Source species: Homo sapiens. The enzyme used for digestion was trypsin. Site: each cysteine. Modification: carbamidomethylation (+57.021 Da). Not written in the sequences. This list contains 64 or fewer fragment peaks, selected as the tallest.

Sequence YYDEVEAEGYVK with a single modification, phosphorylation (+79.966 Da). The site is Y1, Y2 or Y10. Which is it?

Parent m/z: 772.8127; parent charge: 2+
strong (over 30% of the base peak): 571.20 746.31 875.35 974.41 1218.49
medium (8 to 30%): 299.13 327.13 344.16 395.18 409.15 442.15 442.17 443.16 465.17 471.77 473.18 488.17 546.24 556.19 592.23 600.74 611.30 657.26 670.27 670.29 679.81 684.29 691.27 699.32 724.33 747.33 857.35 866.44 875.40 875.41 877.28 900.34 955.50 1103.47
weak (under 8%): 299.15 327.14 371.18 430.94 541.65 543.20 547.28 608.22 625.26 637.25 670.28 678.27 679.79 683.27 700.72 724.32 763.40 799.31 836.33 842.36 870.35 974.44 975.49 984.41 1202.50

Site: Y10. Peptide: YYDEVEAEGY[Phospho]VK. Localization to Y10 is in line with y6+ at 746.31, y7+ at 875.35 and y10+ at 1218.49; localization to Y2 is not. It is Y10, and not Y1, that fits y6+ at 746.31, y7+ at 875.35 and y10+ at 1218.49.

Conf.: confident, 99%
Ions assigned: 546.24: y4+, 746.31: y6+, 875.35: y7+, 974.41: y8+, 1103.47: y9+, 1218.49: y10+, 327.14: b2+, 442.17: b3+, 571.20: b4+, 670.28: b5+, 799.31: b6+, 870.35: b7+, 657.26: y5-H2O+, 857.35: y7-H2O+, 600.74: y10-H2O++, 299.13: a2+, 543.20: a4+, 473.18: int. DEVE